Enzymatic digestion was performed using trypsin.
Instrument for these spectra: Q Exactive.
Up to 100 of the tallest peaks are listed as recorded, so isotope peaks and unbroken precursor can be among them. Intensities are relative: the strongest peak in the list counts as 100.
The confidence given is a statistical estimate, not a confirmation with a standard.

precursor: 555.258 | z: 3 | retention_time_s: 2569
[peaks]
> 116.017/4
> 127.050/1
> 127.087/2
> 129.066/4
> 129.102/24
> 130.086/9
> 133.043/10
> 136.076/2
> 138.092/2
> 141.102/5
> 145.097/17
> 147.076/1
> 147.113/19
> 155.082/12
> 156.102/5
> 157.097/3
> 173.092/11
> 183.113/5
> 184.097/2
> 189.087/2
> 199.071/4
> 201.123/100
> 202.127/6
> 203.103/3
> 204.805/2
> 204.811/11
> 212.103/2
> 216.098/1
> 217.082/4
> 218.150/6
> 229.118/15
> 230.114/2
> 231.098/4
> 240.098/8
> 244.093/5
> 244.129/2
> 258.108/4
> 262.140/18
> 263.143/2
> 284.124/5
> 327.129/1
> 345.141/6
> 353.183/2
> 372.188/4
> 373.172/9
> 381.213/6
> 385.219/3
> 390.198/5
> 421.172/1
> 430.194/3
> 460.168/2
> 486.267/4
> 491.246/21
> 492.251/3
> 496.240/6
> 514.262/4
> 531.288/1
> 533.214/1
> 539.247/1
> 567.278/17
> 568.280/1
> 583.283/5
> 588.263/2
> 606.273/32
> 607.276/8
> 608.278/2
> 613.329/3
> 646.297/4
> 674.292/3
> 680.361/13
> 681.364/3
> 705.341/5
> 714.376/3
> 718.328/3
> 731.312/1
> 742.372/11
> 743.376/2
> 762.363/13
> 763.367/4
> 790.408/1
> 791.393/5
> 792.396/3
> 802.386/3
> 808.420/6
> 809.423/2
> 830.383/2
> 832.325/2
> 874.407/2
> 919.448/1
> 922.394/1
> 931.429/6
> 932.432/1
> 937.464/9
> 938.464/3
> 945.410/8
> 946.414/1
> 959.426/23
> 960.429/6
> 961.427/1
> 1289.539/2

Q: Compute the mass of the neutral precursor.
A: Taking the proton mass 1.00728 off the m/z and then multiplying by 3 gives 1662.752 Da.

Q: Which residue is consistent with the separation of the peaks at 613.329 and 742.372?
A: The gap equals 129.043 and corresponds to glutamate (E), which has a residue mass of 129.043.

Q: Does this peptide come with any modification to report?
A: Yes, the peptide carries carbamidomethylation on C7.

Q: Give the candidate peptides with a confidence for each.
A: {"DLIRDEC[+57.0215]GVDTQDK": "99%"}

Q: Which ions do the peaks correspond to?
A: a2 (201.123); y5 (606.273); y1-H2O (129.102); b8 (959.426); y4 (491.246); y1 (147.113); y2 (262.140); b2 (229.118); y7 (762.363); b6 (742.372); immonium C(cam) (133.043); y1-NH3 (130.086); y3-NH3 (373.172); y5 13C (607.276); b8 13C (960.429); a8 (931.429); a2 13C (202.127); DTQ internal (345.141); y3 (390.198); y6 (705.341); QD internal (244.093); y3-H2O (372.188); DT-H2O internal (199.071); y7 13C (763.367); IRDE internal (514.262); DT internal (217.082); b5 (613.329); a6 (714.376); y12++ (718.328); GV internal (157.097); IRD internal (385.219); y4 13C (492.251); DT-CO internal (189.087); TQ internal (230.114); y5-H2O (588.263); DTQD internal (460.168); b6 13C (743.376); y5 13C2 (608.278); y2-H2O (244.129); y2 13C (263.143); TQ-H2O internal (212.103); b8 13C2 (961.427); DTQ-H2O internal (327.129); a8 13C (932.432); QD-CO internal (216.098); y8 (922.394)
Probable co-eluting peptide: ATEQLADYAK (2+, m/z 555.28): b2 (173.092); y2 (218.150); y3 (381.213); b4 (430.194); y4 (496.240); y5 (567.278); y6 (680.361); y7 (808.420); y8 (937.464)